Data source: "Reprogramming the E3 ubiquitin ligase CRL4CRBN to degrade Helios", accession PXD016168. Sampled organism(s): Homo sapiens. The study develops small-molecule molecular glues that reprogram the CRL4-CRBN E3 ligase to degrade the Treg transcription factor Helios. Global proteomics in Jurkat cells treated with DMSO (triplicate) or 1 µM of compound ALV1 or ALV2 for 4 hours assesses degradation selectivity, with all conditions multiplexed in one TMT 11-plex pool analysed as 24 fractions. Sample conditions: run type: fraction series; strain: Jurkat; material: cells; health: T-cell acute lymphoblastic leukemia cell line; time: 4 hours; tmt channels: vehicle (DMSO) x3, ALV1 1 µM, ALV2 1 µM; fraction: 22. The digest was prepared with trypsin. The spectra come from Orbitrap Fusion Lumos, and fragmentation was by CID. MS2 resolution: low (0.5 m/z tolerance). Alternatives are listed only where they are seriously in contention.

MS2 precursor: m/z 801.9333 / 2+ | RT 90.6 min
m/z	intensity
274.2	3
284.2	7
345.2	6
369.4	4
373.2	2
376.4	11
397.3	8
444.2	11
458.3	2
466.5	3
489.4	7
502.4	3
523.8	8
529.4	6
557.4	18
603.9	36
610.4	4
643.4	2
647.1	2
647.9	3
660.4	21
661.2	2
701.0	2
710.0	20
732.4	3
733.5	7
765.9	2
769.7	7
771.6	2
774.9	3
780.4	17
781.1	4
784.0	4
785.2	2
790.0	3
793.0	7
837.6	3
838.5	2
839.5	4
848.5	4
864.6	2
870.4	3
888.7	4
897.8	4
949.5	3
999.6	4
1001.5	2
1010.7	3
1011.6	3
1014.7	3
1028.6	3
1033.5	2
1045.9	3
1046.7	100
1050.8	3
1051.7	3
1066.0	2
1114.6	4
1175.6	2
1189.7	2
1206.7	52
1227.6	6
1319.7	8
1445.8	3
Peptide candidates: {"AIVIC[Carbamidomethyl]PTDEDLK[TMT6plex]": "99%"}
Calculated monoisotopic mass: 1601.8537 Da
Intensity explained: 71%
Backbone bonds with an ion: 10 of 11
Protein: Heterogeneous nuclear ribonucleoprotein U-like protein 1 (HNRNPUL1, Q9BUJ2)
Species: Homo sapiens
Stretches of unproven order: A1-I2
Labelled peaks:
m/z 376.4: y1
m/z 489.4: y2
m/z 733.5: y4
m/z 848.5: y5
m/z 949.5: y6
m/z 1046.7: y7
m/z 523.8: y7²⁺
m/z 1206.7: y8
m/z 603.9: y8²⁺
m/z 1319.7: y9
m/z 660.4: y9²⁺
m/z 710.0: y10²⁺
m/z 284.2: b3
m/z 397.3: b4
m/z 557.4: b5
m/z 870.4: b8
m/z 999.6: b9
m/z 1114.6: b10
m/z 1227.6: b11
m/z 1028.6: y7-H2O
m/z 1189.7: y8-NH3
m/z 369.4: a4
m/z 529.4: a5
m/z 793.0: precursor-H2O²⁺